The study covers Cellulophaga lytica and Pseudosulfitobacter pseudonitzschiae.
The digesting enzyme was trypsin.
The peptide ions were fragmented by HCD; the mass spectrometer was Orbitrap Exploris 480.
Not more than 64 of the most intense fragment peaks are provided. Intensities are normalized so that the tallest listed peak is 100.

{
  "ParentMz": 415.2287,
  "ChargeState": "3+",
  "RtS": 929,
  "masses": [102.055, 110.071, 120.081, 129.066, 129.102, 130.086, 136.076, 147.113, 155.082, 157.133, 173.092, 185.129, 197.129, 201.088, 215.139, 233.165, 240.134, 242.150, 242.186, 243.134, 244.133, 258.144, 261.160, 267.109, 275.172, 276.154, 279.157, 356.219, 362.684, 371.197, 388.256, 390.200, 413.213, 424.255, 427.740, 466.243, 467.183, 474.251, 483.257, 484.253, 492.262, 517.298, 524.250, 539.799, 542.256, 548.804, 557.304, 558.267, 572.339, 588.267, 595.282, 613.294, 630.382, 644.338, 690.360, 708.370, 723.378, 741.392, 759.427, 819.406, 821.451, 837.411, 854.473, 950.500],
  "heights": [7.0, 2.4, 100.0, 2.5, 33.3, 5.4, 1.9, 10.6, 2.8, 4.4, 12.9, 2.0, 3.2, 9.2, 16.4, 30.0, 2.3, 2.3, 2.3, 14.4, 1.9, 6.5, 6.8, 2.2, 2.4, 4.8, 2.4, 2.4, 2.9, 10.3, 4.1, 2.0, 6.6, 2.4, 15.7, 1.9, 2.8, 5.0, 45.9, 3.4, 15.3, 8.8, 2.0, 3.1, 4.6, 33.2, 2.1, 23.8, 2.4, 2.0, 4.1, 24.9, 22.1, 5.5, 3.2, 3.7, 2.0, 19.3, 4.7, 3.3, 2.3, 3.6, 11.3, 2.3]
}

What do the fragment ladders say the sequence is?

Precursor m/z 415.2287 at 3+ works out to 1242.664 Da neutral mass.

y ladder from the C-terminus, baseline water + proton = 19.018:
y1 147.113: +128.095 = K
y2 276.154: +129.041 = E
y3 413.213: +137.059 = H
y4 542.256: +129.043 = E
y5 613.294: +71.038 = A
y6 741.392: +128.098 = K
y7 854.473: +113.081 = L/I
Going from the last y ion to the whole peptide (MH+): 389.20 = a stretch that the mass alone does not identify

In the b series, reading runs from the N-terminus and begins at a proton (1.007):
b2 261.160: +260.153 = possibly F + L/I
b3 390.200: +129.040 = E

From these steps alone: {260.153}ELKAEHEK. Any L could be I.

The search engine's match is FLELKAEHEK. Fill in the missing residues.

The gap of 260.153 is FL, calculated 260.152.
Whole peptide: calculated 1242.661 Da, measured 1242.664.

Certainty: high, 99%
Marked peaks: 120.081 -> immonium F, 483.257 -> y8-H2O++, 129.102 -> y1-H2O, 548.804 -> y9++, 233.165 -> a2, 613.294 -> y5, 741.392 -> y6, 215.139 -> int(LE-CO), 427.740 -> y7++, 492.262 -> y8++, 243.134 -> int(LE), 854.473 -> y7, 147.113 -> y1, 371.197 -> y6++, 102.055 -> immonium E, 261.160 -> b2, 413.213 -> y3, 258.144 -> y2-H2O, 130.086 -> y1-NH3, 276.154 -> y2, 542.256 -> y4, 595.282 -> y5-H2O, 539.799 -> y9-H2O++, 362.684 -> y6-NH3++, 356.219 -> int(LEL), 110.071 -> immonium H, 242.186 -> int(LK), 950.500 -> b8-H2O, 267.109 -> int(EH), 723.378 -> y6-H2O, 390.200 -> b3, 524.250 -> y4-H2O, 466.243 -> int(KAEH)
Likely co-fragmented peptide: AEIELQK (2+), giving 201.088 -> b2, 275.172 -> y2, 388.256 -> y3, 517.298 -> y4, 630.382 -> y5, 759.427 -> y6